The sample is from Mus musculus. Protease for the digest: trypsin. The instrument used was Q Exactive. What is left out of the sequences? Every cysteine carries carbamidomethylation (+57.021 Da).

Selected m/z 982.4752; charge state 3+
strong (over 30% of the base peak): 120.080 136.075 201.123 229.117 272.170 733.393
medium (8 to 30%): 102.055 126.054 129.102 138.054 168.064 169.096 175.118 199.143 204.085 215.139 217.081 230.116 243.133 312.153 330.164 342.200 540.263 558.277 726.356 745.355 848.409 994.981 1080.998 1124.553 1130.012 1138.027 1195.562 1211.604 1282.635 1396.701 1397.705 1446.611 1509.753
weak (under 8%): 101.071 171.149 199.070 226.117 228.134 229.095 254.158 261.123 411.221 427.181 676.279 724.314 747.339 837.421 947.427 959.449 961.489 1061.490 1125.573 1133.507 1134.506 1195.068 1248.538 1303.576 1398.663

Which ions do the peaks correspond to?
- y1, 175.12
- y2, 272.17
- y6, 733.39
- y7, 848.41
- y8, 961.49
- y9, 1124.55
- y10, 1211.60
- y11, 1282.64
- y12, 1396.70
- y13, 1509.75
- y17++, 959.45
- y18++, 994.98
- y20++, 1081.00
- y21++, 1138.03
- b2, 229.12
- b3, 342.20
- b5, 558.28
- y2-H2O, 254.16
- b4-H2O, 411.22
- b5-H2O, 540.26
- a2, 201.12
- int SE-H2O, 199.07
- int EL-CO, 215.14
- int SE, 217.08
- int IN, 228.13
- int EL, 243.13
- int ELS-H2O, 312.15
- int ELS, 330.16
- immonium E, 102.06
- immonium F, 120.08
- immonium Y, 136.08
- y12 13C, 1397.71

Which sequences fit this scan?
VELSEINGDAGSTYINASYIDGFKEPR
Confidence: 99%
Next best: none in contention